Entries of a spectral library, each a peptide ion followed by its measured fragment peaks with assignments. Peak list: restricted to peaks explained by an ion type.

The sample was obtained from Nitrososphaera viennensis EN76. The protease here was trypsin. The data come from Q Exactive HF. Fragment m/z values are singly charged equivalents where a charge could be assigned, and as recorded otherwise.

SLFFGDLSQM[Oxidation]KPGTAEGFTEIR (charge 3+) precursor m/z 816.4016
[173.128]=34 a2
[175.119]=3 y1
[201.123]=29 b2
[216.098]=3 int SQ
[229.119]=1 int DL
[267.149]=19 int FF-28
[276.137]=8 int M[Oxidation]K
[288.203]=9 y2
[295.144]=5 int FF
[320.124]=6 int FGD
[330.180]=2 b3-18
[348.191]=19 b3
[352.166]=1 int FFG
[363.132]=3 int SQM[Oxidation]
[417.245]=1 y3
[433.209]=1 int FGDL
[467.193]=6 int FFGD
[467.265]=2 a4
[476.219]=1 int LSQM[Oxidation]
[491.229]=2 int SQM[Oxidation]K
[495.259]=1 b4
[518.292]=3 y4
[534.272]=1 b5-18
[552.282]=1 b5
[649.297]=1 b6-18
[665.361]=1 y5
[667.305]=2 b6
[722.384]=13 y6
[790.898]=2 y14^2
[851.425]=8 y7
[922.466]=5 y8
[1023.506]=3 y9
[1080.530]=6 y10
[1159.569]=4 y11-18
[1177.586]=100 y11
[1305.684]=16 y12
[1452.707]=6 y13
[1562.752]=8 y14-18
[1603.813]=10 y15-64
[1649.790]=2 y15-18
[1667.807]=30 y15
[1716.889]=11 y16-64
[1780.889]=16 y16
[1831.914]=5 y17-64
[1888.940]=31 y18-64
[1895.915]=13 y17
[1934.920]=6 y18-18
[1952.938]=65 y18
[2036.010]=29 y19-64
[2081.999]=3 y19-18
[2100.010]=44 y19
[2183.081]=17 y20-64
[2247.081]=25 y20
Conf.: confident

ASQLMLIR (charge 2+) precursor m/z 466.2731
[84.045]=28 Imm-Q-17
[86.097]=50 Imm-L/I
[101.071]=98 Imm-Q
[104.053]=9 Imm-M
[112.087]=4 Imm-R-17
[131.082]=21 a2
[141.066]=7 b2-18
[159.076]=22 b2
[175.119]=69 y1
[269.124]=15 b3-18
[271.177]=7 y2-17
[287.135]=18 b3
[288.203]=18 y2
[382.208]=3 b4-18
[384.261]=4 y3-17
[400.219]=7 b4
[401.287]=35 y3
[532.327]=90 y4
[645.411]=100 y5
[756.441]=22 y6-17
[773.469]=38 y6
[842.487]=3 y7-18
[860.504]=4 y7
Conf.: confident